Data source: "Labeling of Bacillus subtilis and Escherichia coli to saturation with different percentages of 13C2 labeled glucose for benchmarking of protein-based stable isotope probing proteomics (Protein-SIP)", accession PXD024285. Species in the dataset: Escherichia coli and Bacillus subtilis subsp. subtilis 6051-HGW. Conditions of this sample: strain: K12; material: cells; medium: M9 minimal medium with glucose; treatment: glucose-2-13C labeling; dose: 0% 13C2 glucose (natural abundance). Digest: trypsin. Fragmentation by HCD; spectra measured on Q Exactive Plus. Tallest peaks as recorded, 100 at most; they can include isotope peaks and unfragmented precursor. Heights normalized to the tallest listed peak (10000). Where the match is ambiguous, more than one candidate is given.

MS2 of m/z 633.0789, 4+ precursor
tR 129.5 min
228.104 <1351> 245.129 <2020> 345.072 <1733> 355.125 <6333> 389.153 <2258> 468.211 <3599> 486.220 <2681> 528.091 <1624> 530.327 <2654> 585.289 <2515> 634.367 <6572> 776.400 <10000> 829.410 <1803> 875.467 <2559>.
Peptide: EQDLVQPFVEGLADIVDMAAIQK (confidence 0.60)
Measured neutral mass: 2528.286 Da
Peaks accounted for: 776.400 = y(7) | 355.125 = b(3)-H2O | 468.211 = b(4)-H2O | 486.220 = b(4) | 530.327 = y(5) | 875.467 = y(8) | 585.289 = b(5) | 245.129 = int PF